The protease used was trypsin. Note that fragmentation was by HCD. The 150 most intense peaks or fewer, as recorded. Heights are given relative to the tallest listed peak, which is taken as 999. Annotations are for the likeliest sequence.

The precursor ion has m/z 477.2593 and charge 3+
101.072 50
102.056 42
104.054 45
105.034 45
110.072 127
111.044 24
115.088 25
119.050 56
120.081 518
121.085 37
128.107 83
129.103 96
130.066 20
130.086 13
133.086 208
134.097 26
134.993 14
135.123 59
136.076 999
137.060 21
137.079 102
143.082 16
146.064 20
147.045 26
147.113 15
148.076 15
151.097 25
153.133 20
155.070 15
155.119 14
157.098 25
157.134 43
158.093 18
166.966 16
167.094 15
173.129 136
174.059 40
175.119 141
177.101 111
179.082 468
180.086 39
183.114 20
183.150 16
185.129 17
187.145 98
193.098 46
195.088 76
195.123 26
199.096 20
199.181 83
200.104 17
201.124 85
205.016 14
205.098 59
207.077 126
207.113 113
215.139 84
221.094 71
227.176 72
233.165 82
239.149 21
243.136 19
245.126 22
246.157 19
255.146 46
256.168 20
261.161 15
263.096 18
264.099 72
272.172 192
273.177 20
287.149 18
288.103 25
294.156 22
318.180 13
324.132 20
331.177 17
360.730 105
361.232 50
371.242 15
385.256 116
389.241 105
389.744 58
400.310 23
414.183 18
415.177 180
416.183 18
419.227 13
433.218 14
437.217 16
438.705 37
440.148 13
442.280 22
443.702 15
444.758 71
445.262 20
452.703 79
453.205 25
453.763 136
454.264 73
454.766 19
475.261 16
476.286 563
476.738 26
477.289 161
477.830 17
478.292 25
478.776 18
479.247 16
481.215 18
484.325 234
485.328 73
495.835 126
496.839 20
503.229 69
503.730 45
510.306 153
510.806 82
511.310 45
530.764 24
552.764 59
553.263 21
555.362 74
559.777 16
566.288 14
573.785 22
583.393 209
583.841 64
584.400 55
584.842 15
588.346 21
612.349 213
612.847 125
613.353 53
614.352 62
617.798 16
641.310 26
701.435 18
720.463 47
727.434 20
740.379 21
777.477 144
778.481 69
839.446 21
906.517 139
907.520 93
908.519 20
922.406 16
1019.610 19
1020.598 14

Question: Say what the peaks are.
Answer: 102.056: immonium E, 110.072: immonium H, 120.081: immonium F, 121.085: immonium F isotope, 136.076: immonium Y, 137.079: immonium Y isotope, 158.093: y1-NH3, 167.094: internal GH-CO, 175.119: y1, 177.101: internal GF-CO, 179.082: a1, 180.086: a1 isotope, 195.088: internal GH, 205.098: internal GF, 207.077: b1, 215.139: internal IE-CO, 233.165: internal FI-CO, 243.136: internal IE, 255.146: y2-NH3, 261.161: internal FI, 264.099: b2, 272.172: y2, 273.177: y2 isotope, 294.156: internal GHV, 318.180: internal GFI, 324.132: internal EGH, 360.730: y6 2+, 361.232: y6 2+ isotope, 385.256: y3, 389.241: y7 2+, 389.744: y7 2+ isotope, 437.217: internal IEGH, 444.758: y8-H2O 2+, 445.262: y8-H2O 2+ isotope, 453.763: y8 2+, 454.264: y8 2+ isotope, 454.766: y8 2+ 2nd isotope, 484.325: y4, 485.328: y4 isotope, 510.306: y9 2+, 510.806: y9 2+ isotope, 511.310: y9 2+ 2nd isotope, 583.393: y5, 583.841: y10 2+, 584.400: y5 isotope, 612.349: y11 2+, 612.847: y11 2+ isotope, 613.353: y11 2+ 2nd isotope, 720.463: y6, 777.477: y7, 778.481: y7 isotope, 906.517: y8, 907.520: y8 isotope, 908.519: y8 2nd isotope, 1019.610: y9

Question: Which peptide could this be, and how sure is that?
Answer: [Carbamyl]-YGFIEGHVVIPR
Chance of being right: 0.99
Alternatives: nothing close

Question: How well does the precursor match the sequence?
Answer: Against the calculated m/z of 477.2577, the error is +3.3 ppm.